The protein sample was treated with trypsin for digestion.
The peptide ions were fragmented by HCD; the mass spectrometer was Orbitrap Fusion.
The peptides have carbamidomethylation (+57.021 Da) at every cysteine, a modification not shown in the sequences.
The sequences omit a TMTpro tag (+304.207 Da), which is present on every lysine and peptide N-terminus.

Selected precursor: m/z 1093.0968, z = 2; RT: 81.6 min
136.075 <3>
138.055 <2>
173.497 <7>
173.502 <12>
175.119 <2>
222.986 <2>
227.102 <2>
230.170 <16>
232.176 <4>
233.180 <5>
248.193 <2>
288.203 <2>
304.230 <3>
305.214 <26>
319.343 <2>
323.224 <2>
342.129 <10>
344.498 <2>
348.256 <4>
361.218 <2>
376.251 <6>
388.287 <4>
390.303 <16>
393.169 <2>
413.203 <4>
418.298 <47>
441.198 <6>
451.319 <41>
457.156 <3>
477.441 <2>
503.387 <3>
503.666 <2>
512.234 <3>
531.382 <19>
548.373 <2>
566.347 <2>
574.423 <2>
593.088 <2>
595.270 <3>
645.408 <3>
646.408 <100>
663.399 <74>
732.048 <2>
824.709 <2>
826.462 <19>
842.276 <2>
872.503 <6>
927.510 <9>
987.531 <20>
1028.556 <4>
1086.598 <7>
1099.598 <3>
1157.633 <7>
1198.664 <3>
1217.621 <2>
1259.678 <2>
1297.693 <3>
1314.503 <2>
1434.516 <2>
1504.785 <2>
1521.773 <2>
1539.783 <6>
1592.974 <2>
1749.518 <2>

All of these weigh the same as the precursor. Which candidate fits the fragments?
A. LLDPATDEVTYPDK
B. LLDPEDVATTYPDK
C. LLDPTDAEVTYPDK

Answer: B (LLDPEDVATTYPDK).

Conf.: almost certain
What each peak is:
136.075,imm Y
227.102,internal-PE
305.214,intact tag
342.129,internal-DPE
390.303,a1
418.298,b1
441.198,internal-PEDV
451.319,y1
457.156,internal-DPED
503.387,a2
512.234,internal-PEDVA
531.382,b2
566.347,y2
646.408,b3
663.399,y3
826.462,y4
872.503,b5
927.510,y5
987.531,b6
1028.556,y6
1086.598,b7
1099.598,y7
1157.633,b8
1198.664,y8
1504.785,b11-H2O
1521.773,y11-H2O
1539.783,y11